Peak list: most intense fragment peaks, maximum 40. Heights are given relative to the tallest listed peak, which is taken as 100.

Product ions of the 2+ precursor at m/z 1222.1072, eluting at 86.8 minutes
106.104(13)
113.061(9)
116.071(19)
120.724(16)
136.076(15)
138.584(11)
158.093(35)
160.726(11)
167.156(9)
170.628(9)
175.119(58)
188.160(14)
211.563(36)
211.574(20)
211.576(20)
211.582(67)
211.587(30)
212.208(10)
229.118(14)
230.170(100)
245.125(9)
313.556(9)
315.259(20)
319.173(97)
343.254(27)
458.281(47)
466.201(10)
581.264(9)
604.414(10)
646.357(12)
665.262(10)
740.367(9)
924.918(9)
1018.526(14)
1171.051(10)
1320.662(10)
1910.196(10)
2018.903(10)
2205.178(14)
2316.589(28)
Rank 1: (tmt)-IDTSSLGDSTEAYVEVLDGSR (prob. 0.90)
Modifications: a TMT 6/10/11-plex tag on the N-terminus
Formula: C100[13C]4H168N25[15N]O41
Monoisotopic mass: 2442.1965 Da
Mass error: +1.4 ppm
Bond coverage: 6 of 20
Stretches of unproven order: T3-S4, S5-D8, S9-D18, G19-S20
Annotation:
106.104(13) = unassigned
113.061(9) = unassigned
116.071(19) = unassigned
120.724(16) = unassigned
136.076(15) = imm(Y)
138.584(11) = unassigned
158.093(35) = y1-NH3
160.726(11) = unassigned
167.156(9) = unassigned
170.628(9) = unassigned
175.119(58) = y1
188.160(14) = unassigned
211.563(36) = unassigned
211.574(20) = unassigned
211.576(20) = unassigned
211.582(67) = unassigned
211.587(30) = unassigned
212.208(10) = unassigned
229.118(14) = unassigned
230.170(100) = whole tag
245.125(9) = y2-NH3
313.556(9) = unassigned
315.259(20) = a1
319.173(97) = y3
343.254(27) = b1
458.281(47) = b2
466.201(10) = unassigned
581.264(9) = unassigned
604.414(10) = unassigned
646.357(12) = b4
665.262(10) = unassigned
740.367(9) = unassigned
924.918(9) = unassigned
1018.526(14) = b8
1171.051(10) = unassigned
1320.662(10) = unassigned
1910.196(10) = unassigned
2018.903(10) = unassigned
2205.178(14) = unassigned
2316.589(28) = unassigned

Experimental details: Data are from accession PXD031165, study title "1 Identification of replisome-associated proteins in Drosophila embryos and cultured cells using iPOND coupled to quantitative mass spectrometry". Sample organism: Drosophila melanogaster. The sample: material: whole embryos; time: 3-5 h after egg laying (post-MZT); extract: iPOND streptavidin pull-down of EdU-labelled nascent chromatin; multiplexed conditions: EdU pulse and thymidine chase replicates. Peptides were generated by digestion with trypsin. Ion dissociation was performed by HCD.